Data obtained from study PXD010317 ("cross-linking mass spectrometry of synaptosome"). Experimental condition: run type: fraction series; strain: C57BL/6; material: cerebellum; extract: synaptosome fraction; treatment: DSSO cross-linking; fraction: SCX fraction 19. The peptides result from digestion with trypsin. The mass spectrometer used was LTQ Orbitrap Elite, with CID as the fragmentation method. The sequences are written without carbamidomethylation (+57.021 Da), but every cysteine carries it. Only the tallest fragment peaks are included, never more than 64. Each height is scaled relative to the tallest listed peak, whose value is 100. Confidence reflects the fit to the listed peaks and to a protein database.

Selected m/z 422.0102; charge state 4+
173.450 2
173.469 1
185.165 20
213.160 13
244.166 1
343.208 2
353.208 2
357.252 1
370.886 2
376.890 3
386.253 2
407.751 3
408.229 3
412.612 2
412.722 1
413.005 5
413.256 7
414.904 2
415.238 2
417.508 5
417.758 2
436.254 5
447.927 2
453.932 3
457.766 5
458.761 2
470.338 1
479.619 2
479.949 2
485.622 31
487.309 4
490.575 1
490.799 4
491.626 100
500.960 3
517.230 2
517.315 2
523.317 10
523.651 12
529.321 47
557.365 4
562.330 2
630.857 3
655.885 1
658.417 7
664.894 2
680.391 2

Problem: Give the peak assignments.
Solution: 244.166 [y(2)] | 357.252 [y(3)] | 470.338 [y(4)] | 557.365 [y(5)] | 658.417 [y(6)] | 386.253 [y(7)^2] | 562.330 [y(10)^2] | 630.857 [y(11)^2] | 680.391 [y(12)^2] | 453.932 [y(12)^3] | 491.626 [y(13)^3] | 529.321 [y(14)^3] | 213.160 [b(2)] | 457.766 [b(8)^2] | 343.208 [b(9)^3] | 376.890 [b(10)^3] | 664.894 [b(12)^2] | 655.885 [b(12)-18^2] | 185.165 [a(2)] | 417.508 [prec-18^4] | 417.758 [prec-17^4]

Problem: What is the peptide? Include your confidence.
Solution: VLIVHTNHLTSLLPK, 99%

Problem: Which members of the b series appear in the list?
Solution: b2, b8, b9, b10 and b12.